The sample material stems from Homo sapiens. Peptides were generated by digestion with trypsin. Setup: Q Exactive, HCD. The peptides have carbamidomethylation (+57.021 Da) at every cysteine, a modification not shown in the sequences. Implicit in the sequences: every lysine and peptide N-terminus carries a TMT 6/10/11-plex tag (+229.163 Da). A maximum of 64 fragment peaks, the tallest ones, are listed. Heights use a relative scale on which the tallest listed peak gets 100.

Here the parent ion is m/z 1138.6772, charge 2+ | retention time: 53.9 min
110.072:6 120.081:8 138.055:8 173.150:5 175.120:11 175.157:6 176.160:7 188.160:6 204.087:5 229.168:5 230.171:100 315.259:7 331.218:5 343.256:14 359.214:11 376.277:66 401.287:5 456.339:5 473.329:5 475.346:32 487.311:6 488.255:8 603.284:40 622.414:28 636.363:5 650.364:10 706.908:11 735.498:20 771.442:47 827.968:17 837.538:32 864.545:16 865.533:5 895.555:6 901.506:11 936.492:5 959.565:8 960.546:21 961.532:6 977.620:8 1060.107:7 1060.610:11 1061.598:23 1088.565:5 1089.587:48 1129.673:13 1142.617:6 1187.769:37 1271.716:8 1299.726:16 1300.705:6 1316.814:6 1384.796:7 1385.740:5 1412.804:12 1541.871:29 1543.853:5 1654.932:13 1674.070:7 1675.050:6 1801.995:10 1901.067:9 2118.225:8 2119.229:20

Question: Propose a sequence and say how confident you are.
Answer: EEDKEPLIELFVK (almost certain)

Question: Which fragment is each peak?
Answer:
120.081	F immonium
230.171	intact tag
331.218	a1+
359.214	b1+
376.277	y1+
475.346	y2+
487.311	int. KE
488.255	b2+
603.284	b3+
622.414	y3+
650.364	b7++
706.908	b8++
735.498	y4+
827.968	b10++
837.538	y10++
864.545	y5+
901.506	b11++
959.565	y12++
960.546	b4+
977.620	y6+
1061.598	a5+
1089.587	b5+
1129.673	parent-H2O++
1187.769	y8+
1299.726	b7+
1316.814	y9+
1412.804	b8+
1541.871	b9+
1654.932	b10+
1674.070	y10+
1801.995	b11+
1901.067	b12+

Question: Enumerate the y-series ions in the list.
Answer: y1, y2, y3, y4, y5, y6, y8, y9, y10 and y12.

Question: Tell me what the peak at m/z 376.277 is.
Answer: The signal at m/z 376.277 is annotated y1+: the last residue (K), charge 1+.

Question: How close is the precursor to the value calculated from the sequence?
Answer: Since the calculated m/z is 1138.6715, the error works out to +5.0 ppm.

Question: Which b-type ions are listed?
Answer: b1, b2, b3, b4, b5, b7, b8, b9, b10, b11 and b12.